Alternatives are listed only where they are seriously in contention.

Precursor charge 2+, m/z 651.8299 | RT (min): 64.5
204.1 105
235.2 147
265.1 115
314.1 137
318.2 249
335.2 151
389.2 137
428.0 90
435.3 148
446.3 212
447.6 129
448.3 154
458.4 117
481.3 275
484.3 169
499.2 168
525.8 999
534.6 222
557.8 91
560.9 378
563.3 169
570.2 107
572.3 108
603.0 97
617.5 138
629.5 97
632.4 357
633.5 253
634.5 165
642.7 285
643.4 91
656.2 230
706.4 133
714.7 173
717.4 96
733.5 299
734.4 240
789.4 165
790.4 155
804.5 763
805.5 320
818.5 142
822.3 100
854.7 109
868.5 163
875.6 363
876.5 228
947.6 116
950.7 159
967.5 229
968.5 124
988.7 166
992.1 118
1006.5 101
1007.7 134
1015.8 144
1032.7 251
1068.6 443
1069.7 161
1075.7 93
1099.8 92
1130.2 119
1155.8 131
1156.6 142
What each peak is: b2 235.2, b3-H2O 318.2, y3 446.3, b4-H2O 481.3, y7^2 484.3, b4 499.2, y8-H2O^2 525.8, y4 632.4, y5 733.5, y6 804.5, y6 13C 805.5, y7 967.5, y7 13C 968.5, y8 1068.6, y8 13C 1069.7, b9 1156.6
Best candidate: FSTYATWWIK [99%]
Modified residues: none
Precursor mass error: +0.6 ppm
Matched intensity: 41%
Cleavages seen: 7 of 9
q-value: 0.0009
Neutral mass: 1301.645 Da
Residues whose order the peaks leave open: F1-S2, W8-I9

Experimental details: Organism: Cutibacterium granulosum DSM 20700. Proteolytic enzyme: trypsin. These are CID spectra acquired on Orbitrap Fusion Lumos. Fragment m/z values are accurate only to about 0.5.